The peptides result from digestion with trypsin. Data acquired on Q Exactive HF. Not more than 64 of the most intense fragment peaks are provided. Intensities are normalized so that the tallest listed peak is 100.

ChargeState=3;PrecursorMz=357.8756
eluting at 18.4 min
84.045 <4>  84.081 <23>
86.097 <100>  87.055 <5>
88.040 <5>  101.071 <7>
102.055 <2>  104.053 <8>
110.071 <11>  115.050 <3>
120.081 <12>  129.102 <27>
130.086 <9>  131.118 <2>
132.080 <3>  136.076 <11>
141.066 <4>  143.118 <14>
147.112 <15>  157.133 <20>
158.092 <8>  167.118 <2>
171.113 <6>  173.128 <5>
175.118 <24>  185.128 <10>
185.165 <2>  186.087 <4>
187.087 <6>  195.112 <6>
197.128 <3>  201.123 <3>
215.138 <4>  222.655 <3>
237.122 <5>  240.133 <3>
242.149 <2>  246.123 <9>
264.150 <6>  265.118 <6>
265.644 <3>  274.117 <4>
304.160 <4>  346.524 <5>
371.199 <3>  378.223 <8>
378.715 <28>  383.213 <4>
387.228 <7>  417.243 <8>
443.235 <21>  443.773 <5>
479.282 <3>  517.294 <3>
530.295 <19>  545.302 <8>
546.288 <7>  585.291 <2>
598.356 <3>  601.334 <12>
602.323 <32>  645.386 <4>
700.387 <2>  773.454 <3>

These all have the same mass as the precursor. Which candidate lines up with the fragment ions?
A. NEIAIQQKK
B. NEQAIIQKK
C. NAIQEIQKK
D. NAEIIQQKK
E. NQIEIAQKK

Option C, NAIQEIQKK.

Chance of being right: 99%
Fragment annotation: 147.112 is y1, 645.386 is y5, 773.454 is y6, 387.228 is y6^2+, 443.773 is y7^2+, 479.282 is y8^2+, 186.087 is b2, 129.102 is y1-18, 130.086 is y1-17, 378.223 is y6-18^2+, 378.715 is y6-17^2+, 87.055 is a1, 158.092 is a2, 84.045 is imm. E-18, 84.081 is imm. K-17, 86.097 is imm. L/I, 101.071 is imm. Q, 102.055 is imm. E